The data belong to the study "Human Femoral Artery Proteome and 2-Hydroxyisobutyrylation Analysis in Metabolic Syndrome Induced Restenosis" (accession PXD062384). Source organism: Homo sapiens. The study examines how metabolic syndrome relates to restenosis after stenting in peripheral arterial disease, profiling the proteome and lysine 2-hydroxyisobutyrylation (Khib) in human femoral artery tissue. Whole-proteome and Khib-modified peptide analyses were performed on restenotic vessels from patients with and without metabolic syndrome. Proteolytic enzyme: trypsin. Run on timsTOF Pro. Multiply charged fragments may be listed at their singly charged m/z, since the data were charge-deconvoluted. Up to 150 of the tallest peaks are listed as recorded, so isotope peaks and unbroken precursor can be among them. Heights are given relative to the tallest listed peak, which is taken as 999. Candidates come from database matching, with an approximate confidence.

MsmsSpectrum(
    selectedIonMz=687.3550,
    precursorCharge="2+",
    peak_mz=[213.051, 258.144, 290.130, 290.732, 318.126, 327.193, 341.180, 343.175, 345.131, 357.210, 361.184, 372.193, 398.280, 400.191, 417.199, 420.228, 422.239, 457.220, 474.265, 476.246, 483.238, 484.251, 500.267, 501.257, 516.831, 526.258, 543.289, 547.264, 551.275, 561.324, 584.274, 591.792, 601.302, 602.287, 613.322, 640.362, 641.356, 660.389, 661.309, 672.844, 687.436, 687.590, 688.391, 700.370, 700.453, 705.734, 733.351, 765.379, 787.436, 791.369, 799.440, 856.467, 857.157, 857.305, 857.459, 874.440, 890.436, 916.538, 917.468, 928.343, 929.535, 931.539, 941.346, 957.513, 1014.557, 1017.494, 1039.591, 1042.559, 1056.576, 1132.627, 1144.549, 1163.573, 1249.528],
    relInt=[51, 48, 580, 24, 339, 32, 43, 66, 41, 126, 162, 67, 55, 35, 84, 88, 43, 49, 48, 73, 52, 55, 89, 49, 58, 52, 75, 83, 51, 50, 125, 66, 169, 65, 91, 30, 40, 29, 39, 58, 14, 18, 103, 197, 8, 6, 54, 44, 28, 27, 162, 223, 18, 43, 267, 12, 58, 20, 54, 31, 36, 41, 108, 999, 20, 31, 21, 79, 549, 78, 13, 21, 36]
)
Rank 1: MWVTGVVTQGAS(-18.01)R
Conf.: 0.85
Alternative assignments: n/a
Modifications: dehydration on S12 | Monoisotopic mass: 1372.6922 Da | Mass error: +2.4 ppm | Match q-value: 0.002 | Protein: Lactadherin (MFGE8, Q08431) | Residues: 136-148 | Protein's organism: Homo sapiens | Observed mass: 1372.695 Da | Order not fixed by the main ion series: M1-W2, G10-R13
Assigned peaks:
258.14  int VTG
290.13  a2
318.13  b2
357.21  int VTGV
372.19  y4
417.20  b3
420.23  y9-NH3^2
483.24  y5-NH3
500.27  y5
584.27  y6-NH3
601.30  y6
613.32  y12-NH3^2
700.37  y7
799.44  y8
856.47  y9
874.44  b8
957.51  y10
1056.58  y11